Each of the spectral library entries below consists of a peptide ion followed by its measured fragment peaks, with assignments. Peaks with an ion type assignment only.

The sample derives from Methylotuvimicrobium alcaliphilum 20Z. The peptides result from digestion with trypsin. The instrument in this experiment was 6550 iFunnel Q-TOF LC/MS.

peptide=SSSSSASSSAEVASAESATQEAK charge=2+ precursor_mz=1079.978
147.110	0.381 y1
218.150	0.454 y2
347.189	0.212 y3
418.157	0.274 b5-H2O
475.245	0.228 y4
489.193	0.317 b6-H2O
647.334	0.242 y6
663.253	0.215 b8-H2O
734.364	1.000 y7
750.291	0.330 b9-H2O
821.320	0.205 b10-H2O
839.331	0.328 b10
863.409	0.245 y8
934.445	0.539 y9
950.357	0.259 b11-H2O
968.377	0.234 b11
1021.475	0.794 y10
1039.452	0.341 a12
1067.444	0.303 b12
1070.985	0.371 prec-H2O^2
1092.514	0.977 y11
1191.579	0.481 y12
1320.613	0.224 y13
1391.664	0.224 y14
1478.703	0.281 y15
Assignment confidence: 99%